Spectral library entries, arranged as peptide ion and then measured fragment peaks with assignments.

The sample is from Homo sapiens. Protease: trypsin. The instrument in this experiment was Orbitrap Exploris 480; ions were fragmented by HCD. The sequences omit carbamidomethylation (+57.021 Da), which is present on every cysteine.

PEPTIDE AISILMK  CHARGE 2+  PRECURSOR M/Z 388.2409
110.071	6	?
111.044	2	?
113.049	2	?
113.059	90	?
120.080	13	?
129.055	3	?
129.102	14	y1-H2O
130.086	8	y1-NH3
133.086	6	?
136.075	9	?
143.117	3	?
147.066	2	?
147.113	21	y1
157.133	100	a2
158.093	1	?
159.092	2	?
159.112	2	?
166.059	2	?
169.133	2	?
173.128	12	internal-IS-CO
175.119	5	?
177.111	3	?
185.128	19	b2
187.144	2	?
188.079	2	?
199.181	2	?
201.123	24	internal-IS
210.026	4	?
214.521	1	?
215.140	2	?
217.137	4	internal-LM-CO
223.097	1	?
224.100	5	?
242.153	2	?
245.131	2	internal-LM
246.129	2	?
248.099	1	?
251.150	3	?
252.094	2	?
260.142	2	y2-H2O
260.197	6	?
266.111	2	?
269.187	2	?
272.162	2	b3
278.152	24	y2
282.143	2	?
285.009	2	?
294.105	3	?
314.207	25	internal-ISI
315.130	1	?
324.151	3	?
343.168	2	?
355.070	9	?
361.196	2	?
371.229	3	?
391.172	2	?
391.235	21	y3
461.239	2	?
472.288	2	?
504.321	4	y4
591.352	44	y5
661.363	2	?
662.347	2	?
704.430	2	y6
P(correct): 0.99

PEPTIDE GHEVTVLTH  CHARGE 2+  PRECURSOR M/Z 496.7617
110.071	49	imm(H)
120.081	32	?
122.071	9	?
127.040	7	?
127.051	10	?
129.102	8	?
136.076	13	?
141.103	4	?
143.118	5	?
145.097	11	?
147.113	4	?
150.067	6	?
155.083	4	?
156.077	100	y1
156.092	5	?
167.093	30	a2
173.056	9	?
175.119	6	?
178.061	20	?
185.165	4	?
195.088	78	b2
201.124	7	internal-VT
235.108	4	?
239.115	13	y2-H2O
254.150	10	?
257.124	36	y2
260.756	4	?
267.109	4	internal-HE
282.182	5	?
283.909	5	?
300.834	4	?
306.121	8	b3-H2O
312.155	6	internal-EVT-H2O
324.129	33	b3
330.167	6	internal-EVT
338.176	6	?
345.189	18	?
370.210	11	y3
395.202	4	?
411.226	7	?
423.221	11	?
425.250	6	?
429.235	5	internal-EVTV
461.210	5	?
462.236	5	?
479.247	10	?
490.223	4	?
506.236	7	b5-H2O
524.237	6	?
531.251	37	?
573.779	5	?
582.785	12	?
595.317	4	a6
605.303	9	b6-H2O
623.315	9	b6
624.328	4	?
636.277	7	?
657.336	4	?
669.395	5	y6
675.338	14	?
762.411	5	?
780.425	4	y7-H2O
798.430	8	y7
845.446	4	?
P(correct): 0.99

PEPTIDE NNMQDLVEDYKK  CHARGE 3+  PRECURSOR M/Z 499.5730
110.071	28	?
120.081	87	?
129.102	100	y1-H2O
130.065	12	?
130.087	25	y1-NH3
133.061	17	?
136.075	68	imm(Y)
147.077	17	?
147.113	35	y1
149.074	10	?
155.082	11	?
156.076	19	?
157.134	12	?
159.092	15	?
166.061	10	?
167.082	17	?
173.128	19	?
175.119	25	?
184.072	18	?
185.092	15	?
187.107	18	?
195.040	14	?
199.180	11	?
201.124	24	?
211.144	12	?
212.065	11	b2-NH3
215.138	10	?
219.641	12	y3²⁺
229.094	27	b2
233.166	16	?
234.123	24	?
235.118	35	?
237.121	11	?
244.092	14	?
256.075	11	?
258.146	10	?
275.208	14	y2
292.164	13	?
332.668	12	y5-H2O²⁺
344.146	15	internal-VED
375.131	12	internal-MQD
391.209	17	y6²⁺
438.270	27	y3
488.210	11	?
490.755	10	?
522.305	16	?
553.296	23	y4
560.287	15	y9-H2O²⁺
560.780	25	y9-NH3²⁺
561.272	10	?
569.166	12	?
583.326	12	?
603.218	11	b5
610.296	13	?
664.332	16	y5-H2O
672.402	15	?
675.858	11	?
682.349	56	y5
683.333	21	?
731.406	14	?
738.374	30	?
744.464	10	?
781.405	28	y6
1009.521	18	y8
P(correct): 0.99

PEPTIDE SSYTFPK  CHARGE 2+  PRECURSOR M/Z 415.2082
110.071	18	?
116.070	4	?
120.080	22	imm(F)
128.107	7	?
129.066	18	?
129.102	25	y1-H2O
130.086	14	y1-NH3
136.075	76	imm(Y)
139.087	6	?
143.118	5	?
147.076	53	a2
147.090	4	?
147.113	21	y1
155.082	4	?
156.078	4	?
157.061	4	b2-H2O
158.093	6	?
159.093	4	?
167.081	4	?
169.098	4	?
173.128	23	?
175.071	25	b2
175.119	33	?
181.098	4	?
184.154	3	?
187.143	4	?
201.124	9	?
221.129	6	?
223.107	17	internal-SY-CO
226.155	16	y2-H2O
229.154	5	?
237.126	3	?
238.118	20	?
244.133	5	?
244.165	100	y2
247.109	8	internal-YT-H2O
251.101	4	internal-SY
252.109	4	?
262.150	14	?
265.119	5	internal-YT
288.203	10	?
320.122	4	b3-H2O
324.146	7	?
326.966	6	?
344.975	50	?
359.027	8	?
375.226	4	?
387.272	4	?
391.234	25	y3
403.231	5	?
409.230	5	?
443.120	4	?
482.308	4	?
492.283	24	y4
573.332	4	?
586.356	4	?
591.313	7	?
620.372	4	?
630.356	40	?
637.334	6	y5-H2O
655.343	27	y5
731.404	24	?
742.374	15	y6
752.376	3	?
P(correct): 0.99

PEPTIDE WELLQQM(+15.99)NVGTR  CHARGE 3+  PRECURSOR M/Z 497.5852
110.360	5	?
113.071	6	?
120.081	11	?
129.065	10	?
130.065	21	?
132.081	16	?
136.076	15	?
148.444	5	?
159.091	57	imm(W)
169.171	6	?
170.060	39	?
175.119	27	y1
186.124	7	?
195.077	10	?
197.164	6	?
199.181	15	internal-LL-CO
216.102	21	?
227.176	8	internal-LL
240.098	8	?
255.146	6	?
257.125	8	internal-QQ
266.222	48	?
267.229	6	?
271.109	6	?
288.135	15	a2
294.217	46	?
299.104	15	?
310.102	5	?
316.127	63	b2
322.212	22	?
333.188	100	y3
335.682	9	?
337.275	5	?
384.192	10	?
412.188	11	?
429.213	37	b3
432.259	30	y4
442.240	7	?
506.233	5	?
512.254	6	?
514.300	6	a4
529.274	17	y5-NH3
542.300	12	b4
546.299	65	y5
557.268	6	?
612.312	9	?
629.338	20	y6-CH4SO
635.314	6	?
670.356	12	b5
672.403	97	?
676.303	7	y6-NH3
693.332	11	y6
740.368	16	?
751.342	12	?
757.391	11	y7-CH4SO
834.374	7	?
851.399	11	?
868.428	8	?
885.459	6	y8-CH4SO
1297.764	6	?
P(correct): 0.99